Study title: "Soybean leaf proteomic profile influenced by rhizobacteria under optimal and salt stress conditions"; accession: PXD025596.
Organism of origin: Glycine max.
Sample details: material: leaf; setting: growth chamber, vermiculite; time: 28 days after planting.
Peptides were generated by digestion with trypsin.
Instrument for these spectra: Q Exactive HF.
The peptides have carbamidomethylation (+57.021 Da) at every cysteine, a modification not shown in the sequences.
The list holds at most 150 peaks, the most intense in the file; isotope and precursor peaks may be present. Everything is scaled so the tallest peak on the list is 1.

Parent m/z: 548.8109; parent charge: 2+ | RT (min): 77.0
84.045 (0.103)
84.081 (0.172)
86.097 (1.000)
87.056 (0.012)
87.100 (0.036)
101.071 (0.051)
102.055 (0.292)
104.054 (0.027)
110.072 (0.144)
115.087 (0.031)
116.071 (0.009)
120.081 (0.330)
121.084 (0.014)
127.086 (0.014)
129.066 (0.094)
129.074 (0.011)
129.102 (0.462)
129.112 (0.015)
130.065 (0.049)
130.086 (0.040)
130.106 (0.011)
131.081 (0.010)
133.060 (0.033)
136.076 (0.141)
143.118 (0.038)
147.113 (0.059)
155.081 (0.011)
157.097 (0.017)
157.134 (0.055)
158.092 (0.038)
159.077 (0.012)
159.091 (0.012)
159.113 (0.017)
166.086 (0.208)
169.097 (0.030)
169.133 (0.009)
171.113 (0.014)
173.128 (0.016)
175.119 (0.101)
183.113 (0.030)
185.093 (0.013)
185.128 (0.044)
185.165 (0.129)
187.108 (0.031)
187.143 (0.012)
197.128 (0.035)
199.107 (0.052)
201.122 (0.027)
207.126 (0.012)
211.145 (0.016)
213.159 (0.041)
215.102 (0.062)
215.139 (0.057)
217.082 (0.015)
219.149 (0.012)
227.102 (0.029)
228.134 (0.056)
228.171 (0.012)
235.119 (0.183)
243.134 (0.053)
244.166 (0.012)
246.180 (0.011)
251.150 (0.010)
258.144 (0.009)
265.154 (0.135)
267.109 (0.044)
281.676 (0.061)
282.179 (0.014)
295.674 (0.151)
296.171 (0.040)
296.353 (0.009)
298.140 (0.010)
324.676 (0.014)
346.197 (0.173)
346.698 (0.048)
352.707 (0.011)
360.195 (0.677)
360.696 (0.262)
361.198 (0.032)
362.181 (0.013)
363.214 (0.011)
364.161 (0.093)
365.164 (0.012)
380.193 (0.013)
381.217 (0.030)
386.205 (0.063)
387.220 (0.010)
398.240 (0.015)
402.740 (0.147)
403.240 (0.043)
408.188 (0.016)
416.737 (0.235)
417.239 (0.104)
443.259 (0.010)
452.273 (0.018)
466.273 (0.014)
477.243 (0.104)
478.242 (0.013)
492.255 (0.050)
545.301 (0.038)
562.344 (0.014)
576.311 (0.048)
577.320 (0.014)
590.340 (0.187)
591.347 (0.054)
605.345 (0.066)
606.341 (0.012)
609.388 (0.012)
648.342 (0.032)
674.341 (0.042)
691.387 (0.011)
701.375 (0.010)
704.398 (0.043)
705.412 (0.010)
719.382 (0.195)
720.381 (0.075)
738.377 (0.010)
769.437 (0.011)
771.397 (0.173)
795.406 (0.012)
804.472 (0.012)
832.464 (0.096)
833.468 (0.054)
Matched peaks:
166.086  y1
265.154  y2
129.066  b2
228.134  b3
590.340  b6
295.674  b6²⁺
719.382  b7
360.195  b7²⁺
832.464  b8
416.737  b8²⁺
466.273  b9²⁺
701.375  b7-H2O
101.071  a2
562.344  a6
691.387  a7
804.472  a8
129.102  GV-CO internal
157.097  GV internal
185.165  LV-CO internal
207.126  PH-CO internal
213.159  LV internal
215.139  EL-CO internal
228.171  VK internal
235.119  PH internal
243.134  EL internal
267.109  HE internal
362.181  HEL-H2O internal
363.214  KPH internal
364.161  PHE internal
380.193  HEL internal
477.243  PHEL internal
492.255  KPHE internal
576.311  PHELV internal
84.045  Imm-E-H2O
84.081  Imm-K-NH3
86.097  Imm-L/I
102.055  Imm-E
110.072  Imm-H
120.081  Imm-F
87.100  Imm-L/I+i
121.084  Imm-F+i
360.696  b7²⁺+i
361.198  b7²⁺+2i
365.164  PHE internal+i
417.239  b8²⁺+i
478.242  PHEL internal+i
591.347  b6+i
720.381  b7+i
833.468  b8+i
Call: AGVKPHELVF (almost certain)
Mods: none; Molecular formula: C52H81N13O13; Theoretical neutral mass: 1095.6077 Da; Share of listed intensity explained: 72%; Bond coverage: 6 of 9; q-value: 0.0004; Observed mass: 1095.607 Da; Order taken from the database: A1-G2, K4-H6